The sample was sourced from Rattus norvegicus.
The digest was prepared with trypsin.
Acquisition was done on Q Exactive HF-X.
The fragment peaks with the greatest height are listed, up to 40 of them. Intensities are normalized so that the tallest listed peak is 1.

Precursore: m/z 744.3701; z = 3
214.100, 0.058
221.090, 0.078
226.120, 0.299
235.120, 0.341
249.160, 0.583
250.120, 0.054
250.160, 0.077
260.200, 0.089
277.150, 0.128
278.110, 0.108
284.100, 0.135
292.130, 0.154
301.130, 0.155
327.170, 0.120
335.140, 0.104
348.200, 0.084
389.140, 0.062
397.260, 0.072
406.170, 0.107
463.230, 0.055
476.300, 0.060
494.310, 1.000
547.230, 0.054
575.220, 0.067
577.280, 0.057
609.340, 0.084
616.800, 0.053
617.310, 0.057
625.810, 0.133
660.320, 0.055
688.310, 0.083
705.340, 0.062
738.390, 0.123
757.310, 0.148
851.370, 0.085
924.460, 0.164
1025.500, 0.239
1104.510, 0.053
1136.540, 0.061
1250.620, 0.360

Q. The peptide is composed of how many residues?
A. Residue count: 18.

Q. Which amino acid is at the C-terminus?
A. It is lysine (K).

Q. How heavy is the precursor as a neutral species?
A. 2230.088 Da. Working: subtract the proton mass 1.00728 from the m/z, then multiply by 3.

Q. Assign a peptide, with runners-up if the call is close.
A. YIWNYGALPQTWEDPHLK
Posterior probability: 99%

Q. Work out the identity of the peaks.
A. 226.120 -> internal PQ, 235.120 -> internal PH, 249.160 -> a2, 260.200 -> y2, 277.150 -> b2, 292.130 -> internal YGA, 301.130 -> internal WN, 327.170 -> internal PQT, 397.260 -> y3, 406.170 -> internal NYGA, 463.230 -> b3, 476.300 -> y4-18, 494.310 -> y4, 577.280 -> b4, 609.340 -> y5, 616.800 -> y10-18(2+), 617.310 -> y10-17(2+), 625.810 -> y10(2+), 738.390 -> y6, 851.370 -> b7-17, 924.460 -> y7, 1025.500 -> y8, 1136.540 -> y9-17, 1250.620 -> y10